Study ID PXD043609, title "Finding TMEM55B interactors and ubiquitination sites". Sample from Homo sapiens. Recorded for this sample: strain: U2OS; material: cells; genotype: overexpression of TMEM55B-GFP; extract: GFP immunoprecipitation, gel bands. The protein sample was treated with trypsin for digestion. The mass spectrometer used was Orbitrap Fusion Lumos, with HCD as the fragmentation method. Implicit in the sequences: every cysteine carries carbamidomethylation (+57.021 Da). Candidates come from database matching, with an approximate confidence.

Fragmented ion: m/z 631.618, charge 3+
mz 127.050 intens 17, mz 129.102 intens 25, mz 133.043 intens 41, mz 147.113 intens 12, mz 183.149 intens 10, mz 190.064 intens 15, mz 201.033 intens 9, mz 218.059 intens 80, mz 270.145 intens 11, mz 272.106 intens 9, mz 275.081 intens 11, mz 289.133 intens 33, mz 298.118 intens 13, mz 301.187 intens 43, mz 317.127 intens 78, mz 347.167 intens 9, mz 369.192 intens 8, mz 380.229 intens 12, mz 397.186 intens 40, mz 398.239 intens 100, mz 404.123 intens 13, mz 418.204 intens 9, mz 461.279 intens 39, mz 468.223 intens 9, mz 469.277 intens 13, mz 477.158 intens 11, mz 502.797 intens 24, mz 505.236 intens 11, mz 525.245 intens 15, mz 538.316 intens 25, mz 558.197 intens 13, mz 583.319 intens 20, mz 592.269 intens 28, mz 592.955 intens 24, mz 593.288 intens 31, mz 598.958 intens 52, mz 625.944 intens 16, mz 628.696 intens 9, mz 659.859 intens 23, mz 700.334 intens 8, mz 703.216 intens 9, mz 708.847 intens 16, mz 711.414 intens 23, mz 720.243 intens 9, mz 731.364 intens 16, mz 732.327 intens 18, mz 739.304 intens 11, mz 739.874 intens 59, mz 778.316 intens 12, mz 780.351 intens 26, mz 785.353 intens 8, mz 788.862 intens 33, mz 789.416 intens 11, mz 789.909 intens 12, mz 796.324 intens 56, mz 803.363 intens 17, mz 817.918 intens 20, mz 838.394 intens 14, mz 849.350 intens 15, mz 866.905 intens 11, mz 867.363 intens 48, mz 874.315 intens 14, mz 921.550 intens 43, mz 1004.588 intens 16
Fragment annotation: 147.113: y1 +K, 301.187: y3 +PG, 398.239: y4 +P, 469.277: y5 +A, 583.319: y6 +N, 711.414: y7 +K, 921.550: y9 +PI, 461.279: y9++, 708.847: y13++, 788.862: y14++ +C, 838.394: y15++ +V, 866.905: y16++ +G, 218.059: b2 +CG, 317.127: b3 +V, 477.158: b4 +C, 720.243: b6 +NE, 129.102: y1-H2O, 380.229: y4-H2O, 1004.588: y10-H3PO4, 502.797: y10-H3PO4++, 538.316: y11-H3PO4++, 659.859: y13-H3PO4++, 700.334: y13-NH3++, 739.874: y14-H3PO4++, 780.351: y14-NH3++, 817.918: y16-H3PO4++, 703.216: b6-NH3, 874.315: b8-H3PO4, 739.304: b13-H2O++, 133.043: a1, 190.064: a2, 289.133: a3, 598.958: prec-H3PO4+++, 625.944: prec-NH3+++, 275.081: int. CN, 404.123: int. CNE
Rank 1: CGVCNEAT(+79.97)PIKNAPPGK 99%
Formula: C75H126N23O28PS2; Calculated monoisotopic mass: 1891.8322 Da; Backbone bonds with an ion: 12 of 16; From protein: Type 1 phosphatidylinositol 4,5-bisphosphate 4-phosphatase (PIP4P1, Q86T03); Protein positions: 104-120; Taxon: Homo sapiens; Precursor neutral mass: 1891.832 Da; Residues whose order the peaks leave open: N5-E6, A7-T8, P9-I10, P15-G16